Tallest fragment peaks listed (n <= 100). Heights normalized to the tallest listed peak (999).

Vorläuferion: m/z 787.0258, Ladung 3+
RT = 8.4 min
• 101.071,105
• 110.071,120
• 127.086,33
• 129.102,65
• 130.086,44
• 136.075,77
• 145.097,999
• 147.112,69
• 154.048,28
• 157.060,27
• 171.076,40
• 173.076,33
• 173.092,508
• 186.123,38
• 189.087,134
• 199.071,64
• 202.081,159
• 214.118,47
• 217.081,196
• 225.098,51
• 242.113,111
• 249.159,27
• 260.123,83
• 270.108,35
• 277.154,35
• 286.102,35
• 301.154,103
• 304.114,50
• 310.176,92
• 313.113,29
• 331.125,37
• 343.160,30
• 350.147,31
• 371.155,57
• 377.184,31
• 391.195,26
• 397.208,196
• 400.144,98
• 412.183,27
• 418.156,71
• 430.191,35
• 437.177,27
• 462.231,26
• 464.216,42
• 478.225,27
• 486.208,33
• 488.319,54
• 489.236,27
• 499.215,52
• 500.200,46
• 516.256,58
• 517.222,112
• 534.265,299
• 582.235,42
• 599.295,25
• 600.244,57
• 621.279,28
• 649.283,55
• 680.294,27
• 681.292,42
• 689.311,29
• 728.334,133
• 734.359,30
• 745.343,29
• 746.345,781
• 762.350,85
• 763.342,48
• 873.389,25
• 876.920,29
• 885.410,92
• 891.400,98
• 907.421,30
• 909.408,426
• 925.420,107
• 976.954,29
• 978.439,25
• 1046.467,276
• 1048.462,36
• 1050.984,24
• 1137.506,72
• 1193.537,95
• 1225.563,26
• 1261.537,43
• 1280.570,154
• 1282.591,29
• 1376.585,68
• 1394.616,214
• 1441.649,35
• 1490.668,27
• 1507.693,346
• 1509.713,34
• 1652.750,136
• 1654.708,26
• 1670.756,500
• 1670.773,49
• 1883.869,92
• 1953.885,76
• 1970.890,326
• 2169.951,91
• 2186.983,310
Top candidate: TASESNVYLNSFHYPDHSYK
Probability: 99%
Modified residues: none
Elemental formula: C106H147N27O35
Theoretical neutral mass: 2358.0553 Da
Precursor error: +0.1 ppm
Intensity explained: 82%
Backbone bonds with an ion: 17 of 19
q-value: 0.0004
Measured neutral mass: 2358.056 Da
Order not fixed by the main ion series: T1-A2, P15-D16
Fragment annotation: 110.071 immonium H | 129.102 y1-H2O | 130.086 y1-NH3 | 136.075 immonium Y | 145.097 a2 | 147.112 y1 | 173.092 b2 | 186.123 internal NV-CO | 189.087 internal SE-CO | 199.071 internal SE-H2O | 202.081 internal SN | 214.118 internal NV | 217.081 internal SE | 225.098 internal HS | 242.113 b3-H2O | 249.159 internal YL-CO | 260.123 b3 | 277.154 internal YL | 286.102 internal SES-H2O | 304.114 internal SES | 310.176 y2 | 313.113 internal ESN-H2O | 331.125 internal ESN | 350.147 internal PDH | 371.155 b4-H2O | 377.184 internal NVY | 391.195 internal YLN | 397.208 y3 | 418.156 internal SESN | 430.191 internal ESNV | 437.177 internal PDHS | 462.231 internal LNSF | 464.216 internal SNVY | 478.225 internal YLNS | 486.208 internal NSFH | 516.256 y4-H2O | 534.265 y4 | 600.244 internal PDHSY | 689.311 b7 | 728.334 y6-H2O | 745.343 y12-H2O²⁺ | 746.345 y6 | 885.410 y14²⁺ | 891.400 y7-H2O | 909.408 y7 | 976.954 y16-H2O²⁺ | 1046.467 y8 | 1193.537 y9 | 1280.570 y10 | 1394.616 y11 | 1490.668 y12-NH3 | 1507.693 y12 | 1652.750 y13-H2O | 1670.756 y13 | 1883.869 y15 | 1953.885 y16-NH3 | 1970.890 y16 | 2169.951 y18-NH3 | 2186.983 y18

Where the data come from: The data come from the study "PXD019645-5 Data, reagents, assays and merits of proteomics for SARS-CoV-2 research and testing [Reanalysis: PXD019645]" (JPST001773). Cell lysate digested and fractionated offline (about 48 fractions); fractions analysed by LC-MS/MS on an Orbitrap Fusion Lumos, processed with MaxQuant. The peptides result from digestion with trypsin. Mass spectrometer: Orbitrap Fusion Lumos.